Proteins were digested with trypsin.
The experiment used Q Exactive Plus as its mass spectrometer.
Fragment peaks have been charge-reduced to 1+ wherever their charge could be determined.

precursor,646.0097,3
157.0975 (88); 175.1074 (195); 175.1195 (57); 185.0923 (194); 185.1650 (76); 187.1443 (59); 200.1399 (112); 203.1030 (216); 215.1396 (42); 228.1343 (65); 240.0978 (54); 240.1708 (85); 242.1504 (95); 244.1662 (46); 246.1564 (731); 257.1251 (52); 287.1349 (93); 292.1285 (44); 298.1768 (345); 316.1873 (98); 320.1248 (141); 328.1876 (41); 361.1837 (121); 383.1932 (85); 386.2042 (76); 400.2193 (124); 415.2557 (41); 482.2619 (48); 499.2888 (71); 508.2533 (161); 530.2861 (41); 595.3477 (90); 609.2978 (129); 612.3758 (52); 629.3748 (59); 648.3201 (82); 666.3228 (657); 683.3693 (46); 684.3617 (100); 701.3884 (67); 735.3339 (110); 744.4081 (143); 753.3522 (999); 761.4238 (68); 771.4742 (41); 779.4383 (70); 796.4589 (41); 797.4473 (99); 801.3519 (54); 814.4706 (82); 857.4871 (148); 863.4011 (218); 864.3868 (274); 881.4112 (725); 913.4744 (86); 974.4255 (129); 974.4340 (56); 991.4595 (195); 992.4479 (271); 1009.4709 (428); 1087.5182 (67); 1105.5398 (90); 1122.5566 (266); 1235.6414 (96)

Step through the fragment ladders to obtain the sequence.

The neutral mass of the precursor (m/z 646.0097, 3+) is 1935.007 Da.

y ladder as read from the C-terminus, with water plus a proton (19.018) as the base:
y1 175.1195: +156.1017 = R
y2 246.1564: +71.0369 = A
y3 361.1837: +115.0273 = D
y4 508.2533: +147.0696 = F
y5 609.2978: +101.0445 = T
y6 666.3228: +57.0250 = G
y7 753.3522: +87.0294 = S
y8 881.4112: +128.0590 = Q
y9 1009.4709: +128.0597 = Q
y10 1122.5566: +113.0857 = L/I
y11 1235.6414: +113.0848 = L/I
Subtract the last y ion from the whole peptide (MH+): 700.37 = a gap (residues unknown)

b series from the N-terminal end, starting value H+ (1.007):
b2 203.1030: +202.0957 = possibly A + M, or T + T (order not shown)
b3 316.1873: +113.0843 = L/I
b4 415.2557: +99.0684 = V
b5 530.2861: +115.0304 = D
b6 701.3884: +171.1023 = K(+43.01)
b7 814.4706: +113.0822 = L/I

Reading, N- to C-terminus: [gap 202.0957]LVDK[Carbamyl]LLQQSGTFDAR (unresolved stretches are given as masses). Each L may be isoleucine.

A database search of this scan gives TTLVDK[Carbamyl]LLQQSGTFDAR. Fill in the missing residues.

TT weighs 202.095, for the gap of 202.0957.
The whole peptide comes to 1935.006 Da, against 1935.007 measured.

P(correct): 90%
Annotation: 175.1074 = a2+; 175.1195 = y1+; 185.0923 = b2-H2O+; 187.1443 = int. TL-CO; 203.1030 = b2+; 215.1396 = int. TL; 242.1504 = int. LQ; 246.1564 = y2+; 257.1251 = int. QQ; 287.1349 = int. DK[Carbamyl]; 298.1768 = b3-H2O+; 316.1873 = b3+; 328.1876 = int. LVD; 361.1837 = y3+; 386.2042 = int. VDK[Carbamyl]; 400.2193 = int. DK[Carbamyl]L; 415.2557 = b4+; 499.2888 = int. LVDK[Carbamyl]; 508.2533 = y4+; 530.2861 = b5+; 609.2978 = y5+; 666.3228 = y6+; 683.3693 = b6-H2O+; 684.3617 = b6-NH3+; 701.3884 = b6+; 753.3522 = y7+; 796.4589 = b7-H2O+; 797.4473 = b7-NH3+; 814.4706 = b7+; 863.4011 = y8-H2O+; 864.3868 = y8-NH3+; 881.4112 = y8+; 991.4595 = y9-H2O+; 992.4479 = y9-NH3+; 1009.4709 = y9+; 1105.5398 = y10-NH3+; 1122.5566 = y10+; 1235.6414 = y11+